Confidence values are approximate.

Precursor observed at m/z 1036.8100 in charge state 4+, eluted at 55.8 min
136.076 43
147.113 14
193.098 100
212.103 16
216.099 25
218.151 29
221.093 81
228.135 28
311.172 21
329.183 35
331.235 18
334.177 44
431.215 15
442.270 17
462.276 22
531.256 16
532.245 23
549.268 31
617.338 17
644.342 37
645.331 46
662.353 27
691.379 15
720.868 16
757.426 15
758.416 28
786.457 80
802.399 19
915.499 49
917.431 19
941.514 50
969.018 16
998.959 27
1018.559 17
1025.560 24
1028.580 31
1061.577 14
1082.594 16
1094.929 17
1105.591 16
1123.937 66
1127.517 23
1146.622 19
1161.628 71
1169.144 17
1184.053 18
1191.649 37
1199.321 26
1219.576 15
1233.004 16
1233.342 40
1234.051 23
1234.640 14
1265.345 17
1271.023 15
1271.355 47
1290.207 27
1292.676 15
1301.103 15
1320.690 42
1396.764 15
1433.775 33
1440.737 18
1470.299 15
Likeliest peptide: GYLNTLISTELFNVLEKNNVPTHLIEYIEPNIMIAK
Conf.: 99%
Other contenders: none
Error: +3.4 ppm | Explained intensity: 79% | Bonds covered: 22 of 35 | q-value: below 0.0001 | Order not fixed by the main ion series: G1-Y2, T9-L11, N13-V14, L15-E16, K17-V20, P21-L24, P30-I32
Peak annotations: 136.08 imm Y, 147.11 y1, 193.10 a2, 212.10 int PN, 216.10 int NT, 218.15 y2, 221.09 b2, 228.14 int LN, 311.17 int NVP, 329.18 int LNT, 331.24 y3, 334.18 b3, 431.22 int ISTE, 442.27 int LNTL, 462.28 y4, 531.26 b5-H2O, 532.25 b5-NH3, 549.27 b5, 644.34 b6-H2O, 645.33 b6-NH3, 662.35 b6, 691.38 int PTHLIE, 757.43 b7-H2O, 758.42 b7-NH3, 786.46 y7, 915.50 y8, 941.51 y16(2+), 1028.58 y9, 1094.93 y28(3+), 1123.94 y29(3+), 1161.63 y30(3+), 1169.14 y20(2+), 1191.65 y10, 1199.32 y31(3+), 1233.00 y32(3+), 1233.34 y32(3+) 13C, 1271.02 y33(3+), 1271.36 y33(3+) 13C, 1290.21 y22(2+), 1320.69 y11, 1396.76 y24(2+), 1433.78 y12, 1470.30 y25(2+)

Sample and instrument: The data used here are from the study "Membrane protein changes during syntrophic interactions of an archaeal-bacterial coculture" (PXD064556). The study's record names Nitratidesulfovibrio vulgaris str. Hildenborough and Methanococcus maripaludis S2. Cleaved with trypsin. Instrument: Orbitrap Exploris 480 (fragmentation by HCD).